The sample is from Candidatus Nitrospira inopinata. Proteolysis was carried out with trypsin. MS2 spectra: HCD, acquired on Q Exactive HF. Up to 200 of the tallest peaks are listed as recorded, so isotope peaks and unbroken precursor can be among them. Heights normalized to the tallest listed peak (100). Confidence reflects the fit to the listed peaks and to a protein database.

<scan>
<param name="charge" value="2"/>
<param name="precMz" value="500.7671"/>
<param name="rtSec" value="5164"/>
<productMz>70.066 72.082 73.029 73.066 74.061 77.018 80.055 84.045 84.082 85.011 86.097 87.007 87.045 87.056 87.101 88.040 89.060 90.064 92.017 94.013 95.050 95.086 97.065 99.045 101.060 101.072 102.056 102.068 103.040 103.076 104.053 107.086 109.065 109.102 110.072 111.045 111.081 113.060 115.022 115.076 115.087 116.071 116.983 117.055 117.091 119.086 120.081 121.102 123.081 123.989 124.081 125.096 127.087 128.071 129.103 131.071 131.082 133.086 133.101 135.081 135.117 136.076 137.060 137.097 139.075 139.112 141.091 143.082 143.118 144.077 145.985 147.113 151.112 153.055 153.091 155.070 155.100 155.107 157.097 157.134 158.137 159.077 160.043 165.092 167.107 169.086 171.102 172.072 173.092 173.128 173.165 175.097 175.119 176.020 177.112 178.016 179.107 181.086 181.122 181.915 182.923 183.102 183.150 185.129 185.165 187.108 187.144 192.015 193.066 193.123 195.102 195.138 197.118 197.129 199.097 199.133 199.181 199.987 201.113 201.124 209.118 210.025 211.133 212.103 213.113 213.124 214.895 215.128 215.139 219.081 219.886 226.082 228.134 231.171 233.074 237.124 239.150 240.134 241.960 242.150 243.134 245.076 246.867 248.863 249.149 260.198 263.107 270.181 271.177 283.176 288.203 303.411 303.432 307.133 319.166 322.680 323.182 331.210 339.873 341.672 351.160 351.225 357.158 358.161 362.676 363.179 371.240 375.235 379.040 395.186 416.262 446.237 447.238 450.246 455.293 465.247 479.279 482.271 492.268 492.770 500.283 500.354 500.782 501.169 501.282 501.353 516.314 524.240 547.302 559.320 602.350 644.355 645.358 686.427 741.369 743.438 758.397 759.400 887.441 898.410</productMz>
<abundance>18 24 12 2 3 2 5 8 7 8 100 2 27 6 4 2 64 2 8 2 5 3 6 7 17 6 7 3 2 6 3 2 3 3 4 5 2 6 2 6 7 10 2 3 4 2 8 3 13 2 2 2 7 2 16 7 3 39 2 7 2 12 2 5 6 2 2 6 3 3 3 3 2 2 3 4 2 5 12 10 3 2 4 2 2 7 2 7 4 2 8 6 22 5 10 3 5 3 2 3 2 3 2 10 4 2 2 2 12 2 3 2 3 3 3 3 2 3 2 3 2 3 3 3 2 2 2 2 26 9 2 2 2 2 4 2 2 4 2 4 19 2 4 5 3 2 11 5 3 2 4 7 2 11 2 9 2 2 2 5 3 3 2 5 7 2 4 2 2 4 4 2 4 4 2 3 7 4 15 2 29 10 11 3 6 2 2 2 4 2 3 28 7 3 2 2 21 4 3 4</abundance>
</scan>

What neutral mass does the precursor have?
The calculation (m/z − 1.00728) × 2 returns 999.520 Da.

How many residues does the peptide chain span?
Residue count: 8.

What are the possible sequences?
LENPMQIR (very high, 99%)

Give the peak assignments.
imm(P): 70.066
imm(E-H2O): 84.045
imm(L/I): 86.097
imm(N): 87.056
imm(Q): 101.072
imm(E): 102.056
imm(M): 104.053
y1: 175.119
a2: 215.139
b2: 243.134
y2-NH3: 271.177
y2: 288.203
y5²⁺: 322.680
y5²⁺ M+1: 323.182
int. PMQ: 357.158
y3: 416.262
y4: 547.302
y5: 644.355
y5 M+1: 645.358
y6-NH3: 741.369
y6: 758.397
y6 M+1: 759.400
y7: 887.441